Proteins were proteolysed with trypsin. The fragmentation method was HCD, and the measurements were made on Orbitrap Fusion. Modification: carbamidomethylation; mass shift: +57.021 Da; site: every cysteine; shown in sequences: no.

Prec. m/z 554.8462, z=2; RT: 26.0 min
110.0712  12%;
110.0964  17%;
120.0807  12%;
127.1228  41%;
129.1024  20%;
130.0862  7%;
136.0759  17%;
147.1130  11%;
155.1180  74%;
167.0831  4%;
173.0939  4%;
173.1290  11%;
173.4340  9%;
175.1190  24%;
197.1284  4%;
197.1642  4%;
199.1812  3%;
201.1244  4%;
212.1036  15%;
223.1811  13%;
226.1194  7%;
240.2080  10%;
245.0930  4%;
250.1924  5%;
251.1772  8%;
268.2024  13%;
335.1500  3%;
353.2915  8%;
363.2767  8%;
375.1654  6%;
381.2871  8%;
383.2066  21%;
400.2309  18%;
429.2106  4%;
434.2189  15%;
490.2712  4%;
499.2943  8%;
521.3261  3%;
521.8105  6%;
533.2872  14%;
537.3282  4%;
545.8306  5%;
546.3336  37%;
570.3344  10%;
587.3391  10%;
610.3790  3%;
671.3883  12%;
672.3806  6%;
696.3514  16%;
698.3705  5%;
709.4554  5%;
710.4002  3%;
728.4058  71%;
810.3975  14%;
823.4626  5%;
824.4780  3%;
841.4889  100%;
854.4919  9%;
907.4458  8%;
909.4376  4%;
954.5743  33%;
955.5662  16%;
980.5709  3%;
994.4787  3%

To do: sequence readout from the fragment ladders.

The precursor at m/z 554.8462, charge 2+, has a neutral mass of 1107.678 Da.

y series, C-terminal end first, starting from the mass of water plus a proton (19.018):
y1 175.1190: +156.1012 = R
y3 400.2309: +225.1119 = a gap that could be P + Q
y4 499.2943: +99.0634 = V
y5 570.3344: +71.0401 = A
y6 671.3883: +101.0539 = T
y7 728.4058: +57.0175 = G
y8 841.4889: +113.0831 = L/I
y9 954.5743: +113.0854 = L/I
Beyond the last y ion, up to the whole peptide (MH+): 154.11 = K with the terminal +26.02

With a proton (1.007) as the starting point, the b ladder from the N-terminus reads:
b1 155.1180: +154.1107 = K with the terminal +26.02
b2 268.2024: +113.0844 = L/I
b3 381.2871: +113.0847 = L/I
b ion 709.4554: +328.1683 = residues left unassigned
From the final b ion to the whole peptide (MH+ minus water): 381.22 = residues left unassigned

So far the sequence reads (+26)-KLLGTAV[gap 225.1119]R, with masses in place of the unread parts. Each L may be isoleucine.

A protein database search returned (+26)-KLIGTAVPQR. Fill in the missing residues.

PQ weighs 225.111, for the gap of 225.1119.
The whole peptide comes to 1107.676 Da, against 1107.678 measured.

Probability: 90%
What each peak is:
m/z 127.1228: a1
m/z 155.1180: b1
m/z 173.0939: internal-TA
m/z 175.1190: y1
m/z 197.1284: internal-VP
m/z 226.1194: internal-PQ
m/z 240.2080: a2
m/z 250.1924: b2-H2O
m/z 251.1772: b2-NH3
m/z 268.2024: b2
m/z 353.2915: a3
m/z 363.2767: b3-H2O
m/z 381.2871: b3
m/z 383.2066: y3-NH3
m/z 400.2309: y3
m/z 499.2943: y4
m/z 546.3336: prec-NH3 2+
m/z 570.3344: y5
m/z 671.3883: y6
m/z 709.4554: b7
m/z 710.4002: y7-H2O
m/z 728.4058: y7
m/z 841.4889: y8
m/z 954.5743: y9